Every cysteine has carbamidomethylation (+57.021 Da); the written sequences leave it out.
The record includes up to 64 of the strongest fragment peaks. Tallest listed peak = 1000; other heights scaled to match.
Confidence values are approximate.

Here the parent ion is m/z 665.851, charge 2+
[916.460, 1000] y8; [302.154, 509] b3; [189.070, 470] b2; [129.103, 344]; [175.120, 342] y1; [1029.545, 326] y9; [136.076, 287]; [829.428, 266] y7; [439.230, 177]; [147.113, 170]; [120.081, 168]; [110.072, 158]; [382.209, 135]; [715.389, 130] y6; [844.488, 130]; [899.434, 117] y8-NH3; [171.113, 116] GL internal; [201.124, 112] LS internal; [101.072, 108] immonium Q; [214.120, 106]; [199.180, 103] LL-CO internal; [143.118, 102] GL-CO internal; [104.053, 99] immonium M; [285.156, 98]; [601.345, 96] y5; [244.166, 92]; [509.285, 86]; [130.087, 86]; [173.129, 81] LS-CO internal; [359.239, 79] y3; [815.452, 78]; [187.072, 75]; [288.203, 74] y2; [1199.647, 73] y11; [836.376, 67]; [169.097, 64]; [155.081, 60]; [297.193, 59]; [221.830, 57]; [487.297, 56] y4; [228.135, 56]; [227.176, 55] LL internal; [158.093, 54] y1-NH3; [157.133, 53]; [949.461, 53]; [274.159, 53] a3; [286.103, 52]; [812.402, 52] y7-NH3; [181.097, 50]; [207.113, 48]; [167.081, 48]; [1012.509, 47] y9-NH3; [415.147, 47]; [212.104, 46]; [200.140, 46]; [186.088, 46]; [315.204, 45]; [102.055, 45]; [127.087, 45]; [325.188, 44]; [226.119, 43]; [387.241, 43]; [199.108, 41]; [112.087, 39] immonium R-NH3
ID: MGLLSNNNQALR
Probability correct: 99%
Molecular formula: C54H95N19O18S | Intensity explained: 58% | Cleavages seen: 11 of 11 | Precursor neutral mass: 1329.687 Da | Order not shown by the fragments: none

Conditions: The origin of the sample is Homo sapiens. The sample: material: liver tissue; method: LC-MS/MS, Q Exactive HF. Tandem mass spectra were obtained by HCD.